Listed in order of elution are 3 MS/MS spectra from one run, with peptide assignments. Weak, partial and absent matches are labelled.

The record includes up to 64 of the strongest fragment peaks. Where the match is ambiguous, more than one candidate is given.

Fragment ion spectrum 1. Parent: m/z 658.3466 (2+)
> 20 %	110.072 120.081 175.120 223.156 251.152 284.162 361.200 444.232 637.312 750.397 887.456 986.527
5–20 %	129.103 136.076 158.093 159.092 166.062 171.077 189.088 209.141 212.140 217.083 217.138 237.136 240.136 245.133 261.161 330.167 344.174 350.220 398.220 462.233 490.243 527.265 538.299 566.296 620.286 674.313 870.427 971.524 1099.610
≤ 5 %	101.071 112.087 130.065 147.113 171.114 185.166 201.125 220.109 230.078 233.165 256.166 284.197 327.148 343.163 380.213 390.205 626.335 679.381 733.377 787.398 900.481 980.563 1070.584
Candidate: (+27.99)-TSIVHLFEWR (leaning) / TS(+27.99)IVHLFEWR (doubtful) / T(+27.99)SIVHLFEWR (doubtful)
Measured neutral mass: 1314.679 Da
Assigned peaks, taking the likeliest candidate:
110.072  Imm-H
112.087  Imm-R-NH3
120.081  Imm-F
158.093  y1-NH3
159.092  Imm-W
175.120  y1
189.088  a2
201.125  internal SI
209.141  internal VH-CO
217.083  b2
223.156  internal HL-CO
233.165  internal LF-CO
237.136  internal VH
251.152  internal HL
261.161  internal LF
330.167  b3
344.174  y2-NH3
350.220  internal IVH
361.200  y2
390.205  internal LFE
398.220  internal HLF
444.232  y6++
490.243  y3
527.265  internal HLFE
538.299  a5
566.296  b5
620.286  y4-NH3
637.312  y4
679.381  b6
733.377  y5-NH3
750.397  y5
870.427  y6-NH3
887.456  y6
986.527  y7
1099.610  y8

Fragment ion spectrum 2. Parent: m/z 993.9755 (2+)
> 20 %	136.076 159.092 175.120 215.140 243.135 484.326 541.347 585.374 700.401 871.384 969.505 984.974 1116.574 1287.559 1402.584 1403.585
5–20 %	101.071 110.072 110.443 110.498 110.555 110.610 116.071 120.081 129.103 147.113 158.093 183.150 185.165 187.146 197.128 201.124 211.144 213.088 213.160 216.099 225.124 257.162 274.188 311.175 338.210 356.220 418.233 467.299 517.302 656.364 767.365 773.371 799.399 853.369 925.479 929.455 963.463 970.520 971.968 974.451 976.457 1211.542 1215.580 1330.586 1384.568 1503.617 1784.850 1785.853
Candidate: ELLSQYDFPGDDTPIVR with a sodium ion in place of a proton (+21.982 Da); the site is not settled (fairly confident)
Measured neutral mass: 1985.936 Da
Assigned peaks:
101.071  Imm-Q
120.081  Imm-F
136.076  Imm-Y
158.093  y1-NH3
175.120  y1
183.150  internal PI-CO
185.165  internal IV-CO
201.124  internal LS
211.144  internal PI
213.160  internal IV
215.140  a2
216.099  internal SQ
225.124  b2-H2O
243.135  b2
257.162  y2-NH3
274.188  y2
338.210  b3-H2O
356.220  b3
467.299  y4-NH3
484.326  y4
585.374  y5
700.401  y6
853.369  b7-H2O
871.384  b7
929.455  y16++
969.505  y9
984.974  precursor-H2O++
1116.574  y10
1287.559  b11
1384.568  b12-H2O
1402.584  b12
1403.585  b12 13C

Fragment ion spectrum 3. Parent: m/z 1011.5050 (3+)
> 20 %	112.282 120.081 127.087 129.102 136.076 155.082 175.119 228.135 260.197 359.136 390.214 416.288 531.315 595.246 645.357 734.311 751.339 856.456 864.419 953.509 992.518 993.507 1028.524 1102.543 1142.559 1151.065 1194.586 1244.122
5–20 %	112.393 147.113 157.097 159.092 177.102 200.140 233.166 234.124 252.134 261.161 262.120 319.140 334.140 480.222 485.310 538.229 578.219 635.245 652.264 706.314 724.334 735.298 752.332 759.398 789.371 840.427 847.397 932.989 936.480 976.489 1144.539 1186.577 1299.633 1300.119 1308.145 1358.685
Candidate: GFGGVQVSPPNENVAIYNPFRP(+15.99)WWER (doubtful) / GFGGVQVSPPNENVAIYNPFRPW(+15.99)WER (doubtful) / GFGGVQVSPPNENVAIYNPFRPWW(+15.99)ER (doubtful)
Measured neutral mass: 3031.493 Da
Assigned peaks, taking the likeliest candidate:
120.081  Imm-F
136.076  Imm-Y
159.092  Imm-W
175.119  y1
177.102  a2
234.124  a3
262.120  b3
319.140  b4
789.371  y5
1102.543  y17++
1142.559  y18-NH3++
1151.065  y18++
1194.586  y19++
1244.122  y20++
1299.633  y21-NH3++
1308.145  y21++

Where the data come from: Re-analysis of ten public label-free fecal metaproteomics datasets from healthy adults across several countries, aiming to define core and variable gut microbial functions and taxon contributions to metabolic pathways. Results are rank-based or averaged across datasets because preparation and analytical methods differ. The sample: organism: human gut metagenome; material: feces; clinical group: healthy. Proteolysis: trypsin. Data were collected with HCD fragmentation on orbitrap.